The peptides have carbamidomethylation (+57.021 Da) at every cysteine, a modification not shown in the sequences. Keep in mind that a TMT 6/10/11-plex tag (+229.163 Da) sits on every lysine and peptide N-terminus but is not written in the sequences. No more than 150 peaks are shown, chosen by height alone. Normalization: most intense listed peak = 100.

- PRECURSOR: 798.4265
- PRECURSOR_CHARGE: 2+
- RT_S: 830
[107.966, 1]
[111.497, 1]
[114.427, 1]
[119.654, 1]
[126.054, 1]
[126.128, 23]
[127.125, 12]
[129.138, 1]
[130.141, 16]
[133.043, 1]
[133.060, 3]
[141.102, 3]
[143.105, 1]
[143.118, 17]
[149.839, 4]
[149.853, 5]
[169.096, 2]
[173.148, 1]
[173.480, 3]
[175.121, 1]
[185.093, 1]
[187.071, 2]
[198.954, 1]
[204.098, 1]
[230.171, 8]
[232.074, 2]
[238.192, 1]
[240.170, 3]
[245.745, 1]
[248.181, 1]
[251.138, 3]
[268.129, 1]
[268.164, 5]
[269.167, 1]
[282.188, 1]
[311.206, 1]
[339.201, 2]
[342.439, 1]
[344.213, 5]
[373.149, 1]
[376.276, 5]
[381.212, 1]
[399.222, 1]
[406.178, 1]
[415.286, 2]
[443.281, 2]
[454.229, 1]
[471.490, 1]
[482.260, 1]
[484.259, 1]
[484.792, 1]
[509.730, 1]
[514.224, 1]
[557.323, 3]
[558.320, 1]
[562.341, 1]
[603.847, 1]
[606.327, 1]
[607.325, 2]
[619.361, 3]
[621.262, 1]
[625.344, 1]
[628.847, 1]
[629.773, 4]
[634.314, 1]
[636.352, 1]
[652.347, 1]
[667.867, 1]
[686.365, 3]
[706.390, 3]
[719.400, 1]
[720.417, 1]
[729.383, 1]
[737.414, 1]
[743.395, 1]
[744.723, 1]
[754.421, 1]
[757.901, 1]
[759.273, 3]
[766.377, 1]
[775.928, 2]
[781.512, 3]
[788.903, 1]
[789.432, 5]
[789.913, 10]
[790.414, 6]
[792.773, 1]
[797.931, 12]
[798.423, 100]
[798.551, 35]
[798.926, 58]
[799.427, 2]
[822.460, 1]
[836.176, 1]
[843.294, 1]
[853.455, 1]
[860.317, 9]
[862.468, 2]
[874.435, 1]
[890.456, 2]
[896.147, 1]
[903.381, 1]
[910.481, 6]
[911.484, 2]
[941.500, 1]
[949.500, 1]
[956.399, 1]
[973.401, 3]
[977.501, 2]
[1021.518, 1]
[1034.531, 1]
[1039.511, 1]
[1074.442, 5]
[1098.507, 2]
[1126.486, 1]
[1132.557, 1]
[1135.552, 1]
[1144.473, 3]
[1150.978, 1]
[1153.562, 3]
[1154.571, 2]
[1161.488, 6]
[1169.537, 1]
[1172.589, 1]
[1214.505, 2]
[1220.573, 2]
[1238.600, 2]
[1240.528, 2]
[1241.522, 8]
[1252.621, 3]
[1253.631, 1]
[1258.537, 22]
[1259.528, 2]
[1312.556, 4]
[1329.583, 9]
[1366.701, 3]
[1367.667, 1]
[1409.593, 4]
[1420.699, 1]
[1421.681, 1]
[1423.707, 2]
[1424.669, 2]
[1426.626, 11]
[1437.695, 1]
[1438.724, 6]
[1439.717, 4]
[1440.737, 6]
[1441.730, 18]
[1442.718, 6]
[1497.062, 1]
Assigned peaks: 376.276 -> y1 +K, 562.341 -> y3 +GE, 619.361 -> y4 +G, 706.390 -> y5 +S, 853.455 -> y6 +F, 910.481 -> y7 +G, 1039.511 -> y8 +E, 1153.562 -> y9 +N, 1252.621 -> y10 +V, 344.213 -> b1 +N, 443.281 -> b2 +V, 557.323 -> b3 +N, 686.365 -> b4 +E, 743.395 -> b5 +G, 890.456 -> b6 +F, 977.501 -> b7 +S, 1220.573 -> b10 +GGE, 1021.518 -> y8-H2O, 1135.552 -> y9-H2O, 415.286 -> a2, 789.432 -> p-H2O(2+), 789.913 -> p-NH3(2+), 798.423 -> p(2+), 230.171 -> intact tag, 126.128 -> reporter ion, 127.125 -> reporter ion, 129.138 -> reporter ion, 130.141 -> reporter ion, 790.414 -> p-NH3(2+) 13C, 798.926 -> p(2+) 13C, 799.427 -> p(2+) 13C2, 911.484 -> y7 13C, 1154.571 -> y9 13C, 1253.631 -> y10 13C
What it could be:
1. NVNEGFSGGEK - 99%
PTMs: only the fixed ones
Chemical formula: C63[13C]8H112N16[15N]2O23
Mass error: +1.7 ppm
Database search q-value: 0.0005
From protein: Uncharacterized protein (CHLRE_07g339700v5, A8ITJ3)
Order not fixed by the main ion series: G9-E10

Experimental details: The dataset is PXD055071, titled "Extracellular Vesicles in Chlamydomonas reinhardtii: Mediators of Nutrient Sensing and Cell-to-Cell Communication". Species of origin: Chlamydomonas reinhardtii. Conditions of this sample: material: extracellular vesicles from culture medium. The enzyme used for digestion was trypsin. The measurements used Orbitrap Fusion as the mass spectrometer and HCD for fragmentation.